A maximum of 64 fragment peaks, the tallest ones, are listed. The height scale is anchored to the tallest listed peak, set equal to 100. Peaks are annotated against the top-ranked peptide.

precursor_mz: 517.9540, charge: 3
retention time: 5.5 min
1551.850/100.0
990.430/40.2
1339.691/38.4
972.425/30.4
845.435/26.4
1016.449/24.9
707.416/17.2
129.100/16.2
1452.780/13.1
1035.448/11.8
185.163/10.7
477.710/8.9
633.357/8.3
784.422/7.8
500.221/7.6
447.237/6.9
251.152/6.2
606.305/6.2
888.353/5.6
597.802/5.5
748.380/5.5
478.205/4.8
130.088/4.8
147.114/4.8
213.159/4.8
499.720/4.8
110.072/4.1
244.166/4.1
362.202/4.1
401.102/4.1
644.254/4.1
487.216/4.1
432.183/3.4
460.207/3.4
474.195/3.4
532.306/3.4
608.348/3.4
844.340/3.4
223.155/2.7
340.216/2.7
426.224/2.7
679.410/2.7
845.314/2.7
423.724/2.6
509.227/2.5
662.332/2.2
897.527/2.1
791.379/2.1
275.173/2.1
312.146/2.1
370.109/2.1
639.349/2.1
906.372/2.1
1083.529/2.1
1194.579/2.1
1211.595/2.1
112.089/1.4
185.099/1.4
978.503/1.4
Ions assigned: {"147.114": "y1", "275.173": "y2", "362.202": "y3", "532.306": "y5", "633.357": "y6", "748.380": "y7", "845.435": "y8", "1083.529": "y10", "1211.595": "y11", "606.305": "y11++", "1339.691": "y12", "447.237": "y12+++", "1452.780": "y13", "213.159": "b2", "707.416": "b6", "639.349": "b12++", "129.100": "y1-H2O", "130.088": "y1-NH3", "1194.579": "y11-NH3", "597.802": "y11-NH3++", "185.163": "a2", "1551.850": "p", "110.072": "Imm-H"}
Proposed peptides:
  VLKQTHPDTGISQK (confidence 99%)
Calculated mass: 1550.8417 Da
Explained intensity: 57%
Bond coverage: 11 of 13
Order not shown by the fragments: T5-H6, G10-I11

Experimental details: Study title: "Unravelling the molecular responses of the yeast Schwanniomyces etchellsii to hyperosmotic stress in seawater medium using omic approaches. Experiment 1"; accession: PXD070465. Conditions of this sample: organism: Schwanniomyces etchellsii; strain: CECT 11406; material: yeast cells. Protein cleavage by trypsin. Measurements were performed with TripleTOF 6600+ as the instrument.